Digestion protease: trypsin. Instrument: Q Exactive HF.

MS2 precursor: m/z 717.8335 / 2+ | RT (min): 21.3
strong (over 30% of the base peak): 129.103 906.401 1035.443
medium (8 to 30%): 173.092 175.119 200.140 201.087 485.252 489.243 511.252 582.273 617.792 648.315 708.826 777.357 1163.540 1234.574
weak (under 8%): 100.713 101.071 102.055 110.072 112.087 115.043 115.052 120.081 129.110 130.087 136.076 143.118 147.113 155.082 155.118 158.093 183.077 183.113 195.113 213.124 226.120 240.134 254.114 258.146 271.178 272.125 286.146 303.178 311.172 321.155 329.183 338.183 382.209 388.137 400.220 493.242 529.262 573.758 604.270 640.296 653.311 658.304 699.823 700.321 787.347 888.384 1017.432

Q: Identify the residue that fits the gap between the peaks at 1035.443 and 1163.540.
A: The match is lysine (K): gap 128.097, residue mass 128.095.

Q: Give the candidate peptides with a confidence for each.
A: EAAKEEEYFYR
Est. probability: 99%

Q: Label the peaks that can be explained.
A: 102.055 a1 | 112.087 Imm-R-NH3 | 120.081 Imm-F | 136.076 Imm-Y | 158.093 y1-NH3 | 173.092 a2 | 175.119 y1 | 183.077 b2-H2O | 200.140 int AK | 201.087 b2 | 240.134 int KE-H2O | 254.114 b3-H2O | 258.146 int KE | 271.178 int AAK | 272.125 b3 | 311.172 int AKE-H2O | 321.155 y2-NH3 | 329.183 int AKE | 338.183 y2 | 382.209 b4-H2O | 388.137 int EEE | 400.220 b4 | 485.252 y3 | 511.252 b5-H2O | 529.262 b5 | 573.758 y8-NH3++ | 582.273 y8++ | 617.792 y9++ | 640.296 b6-H2O | 648.315 y4 | 653.311 y10++ | 658.304 b6 | 708.826 prec-H2O++ | 777.357 y5 | 787.347 b7 | 888.384 y6-H2O | 906.401 y6 | 1017.432 y7-H2O | 1035.443 y7 | 1163.540 y8 | 1234.574 y9

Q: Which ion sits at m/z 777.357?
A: Peak at m/z 777.357, assigned y5: the last 5 residues (EYFYR), charge 1+.

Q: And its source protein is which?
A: ATP synthase F1 subunit epsilon (GEV33_005520, A0A8J6HNN0, Tenebrio molitor), residues 33 to 43.

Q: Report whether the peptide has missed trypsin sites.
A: The number of missed sites is 1: after K4.

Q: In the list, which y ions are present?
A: y1, y2, y3, y4, y5, y6, y7, y8, y9 and y10.